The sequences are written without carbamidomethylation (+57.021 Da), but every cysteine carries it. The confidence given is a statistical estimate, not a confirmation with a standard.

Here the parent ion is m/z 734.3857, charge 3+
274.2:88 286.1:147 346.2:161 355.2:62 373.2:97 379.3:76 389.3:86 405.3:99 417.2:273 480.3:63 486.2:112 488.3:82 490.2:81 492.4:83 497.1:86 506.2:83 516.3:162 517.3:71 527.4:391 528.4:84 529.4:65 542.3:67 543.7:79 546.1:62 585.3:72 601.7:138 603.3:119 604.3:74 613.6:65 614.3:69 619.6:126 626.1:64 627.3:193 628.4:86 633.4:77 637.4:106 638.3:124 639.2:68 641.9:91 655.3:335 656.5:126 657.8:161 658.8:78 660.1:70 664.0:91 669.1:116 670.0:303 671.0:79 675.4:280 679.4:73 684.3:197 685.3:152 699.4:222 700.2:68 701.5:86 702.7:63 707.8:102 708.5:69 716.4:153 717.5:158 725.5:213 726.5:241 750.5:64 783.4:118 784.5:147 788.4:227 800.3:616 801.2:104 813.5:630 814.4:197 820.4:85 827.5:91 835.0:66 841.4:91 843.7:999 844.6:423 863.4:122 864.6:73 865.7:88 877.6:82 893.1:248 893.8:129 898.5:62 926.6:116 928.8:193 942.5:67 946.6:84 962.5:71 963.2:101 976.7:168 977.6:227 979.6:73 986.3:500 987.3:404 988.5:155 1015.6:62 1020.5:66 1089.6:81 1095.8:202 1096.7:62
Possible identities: {"MVDAVSFLHDVSTGSKPVVGR": "very strong"}
Modifications: none; Calculated monoisotopic mass: 2200.1310 Da; Mass error: +1.9 ppm; Backbone bonds with an ion: 11 of 20; Observed mass: 2200.135 Da; Stretches of unproven order: M1-V2, V11-S15, P17-R21
Matched peaks:
m/z 346.2: b3
m/z 417.2: b4
m/z 516.3: b5
m/z 517.3: b5 iso1
m/z 527.4: y5
m/z 528.4: y5 iso1
m/z 543.7: y11^2
m/z 585.3: b6-18
m/z 601.7: y12^2
m/z 603.3: b6
m/z 637.4: y6-18
m/z 655.3: y6
m/z 656.5: y6 iso1
m/z 670.0: y13^2
m/z 726.5: y14^2
m/z 750.5: b7
m/z 800.3: y15^2
m/z 843.7: y16^2
m/z 863.4: b8
m/z 864.6: b8 iso1
m/z 893.1: y17^2
m/z 928.8: y18^2
m/z 986.3: y19^2

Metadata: Sample organism: Cutibacterium granulosum DSM 20700. The digest was prepared with trypsin. Spectra were recorded on Orbitrap Fusion Lumos using CID fragmentation. Fragments were measured at unit resolution, so match them within 0.5 m/z.